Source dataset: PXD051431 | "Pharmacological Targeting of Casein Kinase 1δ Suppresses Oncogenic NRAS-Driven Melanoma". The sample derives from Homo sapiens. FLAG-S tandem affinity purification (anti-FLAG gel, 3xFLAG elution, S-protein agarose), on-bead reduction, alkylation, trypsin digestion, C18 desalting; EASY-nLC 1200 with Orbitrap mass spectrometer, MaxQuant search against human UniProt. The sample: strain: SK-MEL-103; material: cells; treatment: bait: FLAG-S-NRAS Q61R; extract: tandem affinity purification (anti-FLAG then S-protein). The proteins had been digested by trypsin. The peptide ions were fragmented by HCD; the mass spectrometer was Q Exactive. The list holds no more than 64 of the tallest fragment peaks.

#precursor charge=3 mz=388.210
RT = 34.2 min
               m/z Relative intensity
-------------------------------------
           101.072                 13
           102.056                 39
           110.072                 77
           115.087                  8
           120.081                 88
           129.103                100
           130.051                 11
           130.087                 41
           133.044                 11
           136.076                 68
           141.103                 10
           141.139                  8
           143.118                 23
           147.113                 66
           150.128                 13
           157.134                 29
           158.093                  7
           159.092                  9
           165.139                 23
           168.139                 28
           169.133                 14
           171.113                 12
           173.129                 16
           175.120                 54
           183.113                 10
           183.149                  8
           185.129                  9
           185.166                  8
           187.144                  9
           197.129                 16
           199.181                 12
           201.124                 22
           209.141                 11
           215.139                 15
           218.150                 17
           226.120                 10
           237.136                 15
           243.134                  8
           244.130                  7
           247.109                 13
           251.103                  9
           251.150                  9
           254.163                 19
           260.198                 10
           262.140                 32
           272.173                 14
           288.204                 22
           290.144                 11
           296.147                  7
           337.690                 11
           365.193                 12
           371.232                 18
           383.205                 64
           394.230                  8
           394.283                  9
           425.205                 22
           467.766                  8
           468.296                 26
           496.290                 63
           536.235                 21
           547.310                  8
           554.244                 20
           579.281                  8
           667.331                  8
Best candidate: RPELIEYDK
ID confidence: 99%
Monoisotopic mass: 1161.6030 Da
Source protein: Alpha-actinin-4 (ACTN4, O43707)
Position in protein: 206-214
Taxon: Homo sapiens
Peptide ends: one end was not made by the enzyme
Interpreted peaks:
102.056: imm E
129.103: y1-H2O
130.087: y1-NH3
136.076: imm Y
147.113: y1
237.136: b2-NH3
244.130: y2-H2O
254.163: b2
262.140: y2
365.193: b3-H2O
383.205: b3
425.205: y3
468.296: a4
496.290: b4
536.235: y4-H2O
554.244: y4
667.331: y5